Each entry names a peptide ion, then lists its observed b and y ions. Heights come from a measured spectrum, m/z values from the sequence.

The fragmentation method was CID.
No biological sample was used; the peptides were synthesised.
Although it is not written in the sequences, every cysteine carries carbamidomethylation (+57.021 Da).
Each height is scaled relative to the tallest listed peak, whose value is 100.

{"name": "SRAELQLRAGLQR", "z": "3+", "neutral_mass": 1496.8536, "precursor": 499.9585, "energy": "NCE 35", "mz": [158.092,175.119,208.634,244.140,279.156,303.178,315.178,343.185,350.714,407.256,416.262,444.220,471.286,473.283,477.778,513.296,527.828,541.807,544.320,557.304,592.349,598.349,627.867,662.378,685.363,798.447], "h": [3.0,11.0,2.0,5.0,1.0,2.0,1.0,2.0,2.0,4.0,6.0,25.0,10.0,15.0,13.0,2.0,59.0,11.0,28.0,12.0,20.0,39.0,100.0,42.0,19.0,5.0], "ion": ["b3++","y1","y3++","b2","b5++","y2","b3","b6++","y6++","y7++","y3","b4","y8++","y4","b8++","b9++","y9++","b10++","y5","b5","y10++","b11++","y11++","b12++","b6","b7"]}

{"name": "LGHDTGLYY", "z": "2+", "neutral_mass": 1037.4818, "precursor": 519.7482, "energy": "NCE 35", "mz": [182.081,345.145,423.199,429.211,524.246,581.268,616.298,694.352,857.415], "h": [29.0,55.0,3.0,43.0,2.0,3.0,2.0,73.0,100.0], "ion": ["y1","y2","b4","b8++","b5","b6","y5","b7","b8"]}

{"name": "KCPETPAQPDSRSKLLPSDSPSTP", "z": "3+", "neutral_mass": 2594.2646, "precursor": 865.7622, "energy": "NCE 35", "mz": [289.133,401.203,456.716,488.235,515.228,616.276,684.322,690.294,692.875,727.838,736.391,784.366,787.347,791.886,793.905,842.431,848.428,900.431,904.970,906.460,912.424,953.496,990.505,997.012,1013.515,1041.029,1054.526,1098.042,1105.550,1124.504,1146.568,1154.077,1190.084,1234.092,1240.608,1471.775], "h": [5.0,3.0,1.0,6.0,1.0,2.0,2.0,1.0,1.0,3.0,21.0,16.0,19.0,3.0,6.0,5.0,9.0,3.0,32.0,4.0,5.0,2.0,13.0,2.0,1.0,8.0,32.0,11.0,4.0,13.0,2.0,100.0,4.0,23.0,7.0,1.0], "ion": ["b2","y4","b8++","y5","b4","b5","b12++","y7","y13++","b13++","y14++","b7","y8","b14++","y15++","y16++","b15++","y9","b16++","y17++","b8","b17++","y19++","b18++","y10","y20++","b19++","b20++","y21++","b10","b21++","y22++","b22++","y23++","b23++","y14"]}

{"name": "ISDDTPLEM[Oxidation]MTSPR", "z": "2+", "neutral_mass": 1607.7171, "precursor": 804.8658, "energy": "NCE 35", "mz": [272.172,316.150,359.204,431.177,460.251,532.225,539.257,589.781,591.292,629.278,704.808,738.327,742.362,748.324,867.370,871.404,980.454,1018.440,1077.507,1149.480,1178.554,1250.528,1293.581,1337.560,1408.608,1434.613], "h": [13.0,1.0,24.0,8.0,9.0,24.0,14.0,9.0,14.0,2.0,32.0,17.0,5.0,20.0,14.0,7.0,3.0,6.0,100.0,6.0,10.0,10.0,4.0,9.0,3.0,2.0], "ion": ["y2","b3","y3","b4","y4","b5","y9++","y10++","y5","b6","y12++","y6","b7","y13++","y7","b8","y8","b9","y9","b10","y10","b11","y11","b12","y12","b13"]}

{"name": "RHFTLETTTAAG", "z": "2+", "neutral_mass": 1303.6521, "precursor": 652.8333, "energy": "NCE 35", "mz": [441.236,443.233,493.756,521.257,542.283,544.280,579.799,615.317,784.410,885.458,986.505,1087.553,1158.590], "h": [1.4,1.4,1.4,2.7,1.4,5.5,28.8,100.0,8.2,4.1,4.1,4.1,1.4], "ion": ["b3","b7++","b8++","y6","b4","b9++","b10++","b11++","b6","b7","b8","b9","b10"]}

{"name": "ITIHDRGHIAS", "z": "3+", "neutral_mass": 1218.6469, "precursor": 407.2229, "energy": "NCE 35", "mz": [177.087,215.139,320.680,378.193,446.723,465.749,503.265,522.291,553.789,557.809,580.309], "h": [4.2,12.6,2.1,7.4,13.7,57.9,100.0,54.7,77.9,54.7,1.1], "ion": ["y2","b2","y6++","y7++","y8++","b8++","y9++","b9++","y10++","b10++","b5"]}